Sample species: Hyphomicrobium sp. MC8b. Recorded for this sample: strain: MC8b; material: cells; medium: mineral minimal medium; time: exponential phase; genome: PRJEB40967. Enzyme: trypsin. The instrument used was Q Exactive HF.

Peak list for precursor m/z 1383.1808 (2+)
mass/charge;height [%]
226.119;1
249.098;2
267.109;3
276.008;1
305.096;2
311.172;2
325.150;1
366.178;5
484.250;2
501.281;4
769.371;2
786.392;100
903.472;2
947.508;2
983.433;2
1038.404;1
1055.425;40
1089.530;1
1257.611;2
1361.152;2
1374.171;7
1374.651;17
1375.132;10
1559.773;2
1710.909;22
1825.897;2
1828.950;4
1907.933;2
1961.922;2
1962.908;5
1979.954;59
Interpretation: NMITGAAQMDGAILVVSAVDGPMPQTR + a sodium ion in place of a proton (+21.982 Da) (site open)
Assignment confidence: 40%
Explained peaks: 501.28 -> y4; 786.39 -> y7; 1257.61 -> y12; 1710.91 -> y17; 1089.53 -> y21^2+; 1055.43 -> b10; 1979.95 -> b20; 484.25 -> y4-17; 769.37 -> b8-18; 1038.40 -> b10-17; 1961.92 -> b20-18; 1962.91 -> b20-17; 1374.17 -> prec-18^2+; 1374.65 -> prec-17^2+; 226.12 -> internal PQ